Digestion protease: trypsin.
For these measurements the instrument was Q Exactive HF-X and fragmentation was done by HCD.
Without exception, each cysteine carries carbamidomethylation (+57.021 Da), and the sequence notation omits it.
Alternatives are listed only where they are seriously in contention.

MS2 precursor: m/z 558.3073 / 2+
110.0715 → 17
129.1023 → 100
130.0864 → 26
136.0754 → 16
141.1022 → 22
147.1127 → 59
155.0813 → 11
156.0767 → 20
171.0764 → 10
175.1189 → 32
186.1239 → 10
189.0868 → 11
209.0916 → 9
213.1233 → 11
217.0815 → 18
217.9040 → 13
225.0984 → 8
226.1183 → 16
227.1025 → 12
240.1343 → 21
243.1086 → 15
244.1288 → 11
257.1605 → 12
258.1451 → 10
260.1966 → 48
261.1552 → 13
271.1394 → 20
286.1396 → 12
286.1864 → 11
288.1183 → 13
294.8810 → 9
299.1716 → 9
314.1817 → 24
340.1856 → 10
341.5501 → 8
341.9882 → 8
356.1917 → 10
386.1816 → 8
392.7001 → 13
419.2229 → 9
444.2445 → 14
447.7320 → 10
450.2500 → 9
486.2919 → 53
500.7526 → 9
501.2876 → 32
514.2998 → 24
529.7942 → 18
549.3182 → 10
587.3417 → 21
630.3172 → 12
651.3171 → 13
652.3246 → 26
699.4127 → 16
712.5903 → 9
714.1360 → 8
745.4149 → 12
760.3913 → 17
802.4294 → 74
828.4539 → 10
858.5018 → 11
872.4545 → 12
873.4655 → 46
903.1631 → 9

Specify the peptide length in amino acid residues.
It contains 9 residues.

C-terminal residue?
Residue: lysine (K).

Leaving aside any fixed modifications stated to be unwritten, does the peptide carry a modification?
Yes. Present: a diglycine remnant of ubiquitin on K1.

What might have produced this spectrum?
K(gg)ASQTPELK
Estimated confidence: firm, 99%

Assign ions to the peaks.
m/z 147.1127: y1 +K
m/z 260.1966: y2 +L
m/z 486.2919: y4 +PE
m/z 587.3417: y5 +T
m/z 802.4294: y7 +SQ
m/z 873.4655: y8 +A
m/z 314.1817: b2 +K(gg)A
m/z 630.3172: b5 +SQT
m/z 129.1023: y1-H2O
m/z 130.0864: y1-NH3
m/z 286.1864: a2
m/z 340.1856: PEL internal